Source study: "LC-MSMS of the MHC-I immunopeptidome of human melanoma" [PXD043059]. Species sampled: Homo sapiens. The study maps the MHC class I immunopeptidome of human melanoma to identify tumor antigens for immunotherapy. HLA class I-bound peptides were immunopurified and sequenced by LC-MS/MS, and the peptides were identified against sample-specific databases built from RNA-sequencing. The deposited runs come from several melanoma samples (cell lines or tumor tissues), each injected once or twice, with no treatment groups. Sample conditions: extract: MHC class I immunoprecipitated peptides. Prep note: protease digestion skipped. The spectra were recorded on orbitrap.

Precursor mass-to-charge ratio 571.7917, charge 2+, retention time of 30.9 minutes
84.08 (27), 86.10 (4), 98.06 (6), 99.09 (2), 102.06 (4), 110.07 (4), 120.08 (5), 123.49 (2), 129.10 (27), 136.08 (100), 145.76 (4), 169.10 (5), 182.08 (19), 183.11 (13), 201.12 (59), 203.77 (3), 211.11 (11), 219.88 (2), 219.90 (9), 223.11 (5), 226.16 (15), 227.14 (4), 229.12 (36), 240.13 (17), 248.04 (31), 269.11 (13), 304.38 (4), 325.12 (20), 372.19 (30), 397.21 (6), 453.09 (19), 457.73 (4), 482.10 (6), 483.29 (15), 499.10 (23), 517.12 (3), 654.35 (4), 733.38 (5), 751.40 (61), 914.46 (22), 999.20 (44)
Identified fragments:
* 182.08 = y1
* 269.11 = y2
* 397.21 = y3
* 654.35 = y5
* 751.40 = y6
* 914.46 = y7
* 457.73 = y7 2+
* 229.12 = b2
* 211.11 = b2-H2O
* 102.06 = a1
* 201.12 = a2
* 226.16 = int PK
* 483.29 = int PKEK
* 84.08 = K-NH3 immonium
* 136.08 = Y immonium
What it could be:
  EVYPKEKSY, firm, 99%
PTMs: none | Theoretical neutral mass: 1141.5655 Da | Precursor mass error: +2.9 ppm | Backbone bonds with an ion: 6 of 8 | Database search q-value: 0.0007 | Source protein: Zinc finger protein 189 (ZNF189, O75820) | Taxon: Homo sapiens | Residues whose order the peaks leave open: E1-V2, K5-E6